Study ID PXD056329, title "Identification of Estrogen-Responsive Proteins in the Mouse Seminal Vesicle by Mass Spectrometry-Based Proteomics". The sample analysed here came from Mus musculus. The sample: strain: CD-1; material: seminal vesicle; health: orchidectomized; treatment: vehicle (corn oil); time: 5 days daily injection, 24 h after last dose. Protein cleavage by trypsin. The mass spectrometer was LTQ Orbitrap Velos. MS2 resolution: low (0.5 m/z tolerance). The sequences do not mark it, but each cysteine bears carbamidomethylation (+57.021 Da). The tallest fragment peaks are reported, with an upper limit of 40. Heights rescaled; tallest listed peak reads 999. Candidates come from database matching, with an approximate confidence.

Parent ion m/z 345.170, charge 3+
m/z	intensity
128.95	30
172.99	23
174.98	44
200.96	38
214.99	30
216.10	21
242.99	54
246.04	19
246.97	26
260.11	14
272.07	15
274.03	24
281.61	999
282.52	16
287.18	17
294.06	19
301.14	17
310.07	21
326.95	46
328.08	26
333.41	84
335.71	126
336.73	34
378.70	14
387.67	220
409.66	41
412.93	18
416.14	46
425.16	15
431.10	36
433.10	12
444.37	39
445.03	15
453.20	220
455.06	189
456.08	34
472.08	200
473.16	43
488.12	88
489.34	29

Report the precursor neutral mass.
Taking the proton mass 1.00728 off the m/z and then multiplying by 3 gives 1032.488 Da.

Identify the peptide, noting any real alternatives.
KMPDMHFK, very strong, 99%

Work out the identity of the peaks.
y3 431.10; y4 2+ 281.61; y6 2+ 387.67; y7 2+ 453.20; b4 472.08; b4 M+1 473.16

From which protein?
AHNAK nucleoprotein (Ahnak, E9Q616), residues 1183 to 1190.

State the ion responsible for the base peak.
m/z 281.61 corresponds to y4 2+, i.e. the last 4 residues (MHFK), charge 2+.

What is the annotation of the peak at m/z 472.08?
Peak m/z 472.08 -> b4: the first 4 residues (KMPD), charge 1+.

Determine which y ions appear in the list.
y3, y4, y6 and y7.